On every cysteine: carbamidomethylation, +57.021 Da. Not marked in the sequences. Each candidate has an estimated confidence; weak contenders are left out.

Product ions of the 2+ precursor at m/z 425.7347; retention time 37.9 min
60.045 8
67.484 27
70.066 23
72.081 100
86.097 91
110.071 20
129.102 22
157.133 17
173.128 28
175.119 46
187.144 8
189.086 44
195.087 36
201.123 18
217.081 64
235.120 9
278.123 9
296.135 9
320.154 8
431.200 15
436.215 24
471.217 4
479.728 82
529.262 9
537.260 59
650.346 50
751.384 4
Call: VTITSSSR - confident
Calculated monoisotopic mass: 849.4556 Da; Error: -0.9 ppm; Intensity explained: 57%; Protein match: Glycerophosphoryl diester phosphodiesterase (ugpQ, Q88KY7); Protein positions: 136-143; Protein's organism: Pseudomonas putida; Neutral mass: 849.455 Da
Labelled peaks: Imm-S at 60.045 | Imm-V at 72.081 | Imm-L/I at 86.097 | a2 at 173.128 | y1 at 175.119 | TS internal at 189.086 | b2 at 201.123 | y4 at 436.215 | y5 at 537.260 | y6 at 650.346 | y7 at 751.384

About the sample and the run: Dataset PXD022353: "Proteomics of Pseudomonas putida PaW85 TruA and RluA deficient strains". organism=Pseudomonas putida KT2440. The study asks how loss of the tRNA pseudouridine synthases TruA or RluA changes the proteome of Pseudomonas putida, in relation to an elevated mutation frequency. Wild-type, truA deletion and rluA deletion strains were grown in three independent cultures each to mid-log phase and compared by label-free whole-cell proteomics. Experimental condition: strain: PaW85 (KT2440 isogenic); material: whole cells; genotype: truA deletion; medium: M9 glucose + casamino acids; time: mid-log phase. Peptides were produced with trypsin as the protease. The peptides were measured on LTQ Orbitrap XL.